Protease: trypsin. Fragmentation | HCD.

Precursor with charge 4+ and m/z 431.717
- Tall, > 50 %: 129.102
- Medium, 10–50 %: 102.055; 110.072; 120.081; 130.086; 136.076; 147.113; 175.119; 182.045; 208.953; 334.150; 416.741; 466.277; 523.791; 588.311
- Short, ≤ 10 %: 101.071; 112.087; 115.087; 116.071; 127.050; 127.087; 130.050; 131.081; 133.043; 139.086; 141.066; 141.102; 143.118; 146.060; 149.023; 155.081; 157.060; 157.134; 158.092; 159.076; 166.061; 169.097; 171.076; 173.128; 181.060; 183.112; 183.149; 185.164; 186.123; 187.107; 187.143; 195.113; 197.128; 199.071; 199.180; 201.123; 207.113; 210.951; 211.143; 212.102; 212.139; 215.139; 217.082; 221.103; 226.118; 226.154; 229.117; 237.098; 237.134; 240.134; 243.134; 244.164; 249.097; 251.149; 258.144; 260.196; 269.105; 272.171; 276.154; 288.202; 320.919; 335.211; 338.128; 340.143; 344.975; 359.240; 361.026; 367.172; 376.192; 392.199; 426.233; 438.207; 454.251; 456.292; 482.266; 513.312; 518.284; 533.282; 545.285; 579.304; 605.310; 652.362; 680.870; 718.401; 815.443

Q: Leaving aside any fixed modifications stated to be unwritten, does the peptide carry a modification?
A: Yes, record oxidation on M2.

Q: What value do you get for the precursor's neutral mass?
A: Taking the proton mass 1.00728 off the m/z and then multiplying by 4 gives 1722.839 Da.

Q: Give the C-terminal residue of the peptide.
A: Arginine (R).

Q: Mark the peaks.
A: y1 175.119, y10(2+) 588.311, imm(Y) 136.076, y8(2+) 466.277, y9(2+) 523.791, y7(2+) 416.741, imm(E) 102.055, y5 513.312, y12(2+) 680.870, y1-NH3 158.092, y11(2+) 652.362, y10-H2O(2+) 579.304, b2-CH4SO 199.071, y12(3+) 454.251, y3 359.240, GPA internal 226.118, y4 456.292, y2 288.202, imm(R-NH3) 112.087, y6(2+) 335.211

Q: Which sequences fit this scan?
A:
1. DM[+15.9949]TGKEDVYRGPAIR	high, 98%

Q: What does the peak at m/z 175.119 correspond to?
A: You are looking at y1 at m/z 175.119, which corresponds to the last residue (R), charge 1+.

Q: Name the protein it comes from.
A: Coatomer subunit gamma-2 (COPG2, Q9UBF2), residues 112 to 126.

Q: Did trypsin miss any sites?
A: 2 missed, following K5 and R10.

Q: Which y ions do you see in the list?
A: y1, y2, y3, y4, y5, y6, y7, y8, y9, y10, y11 and y12.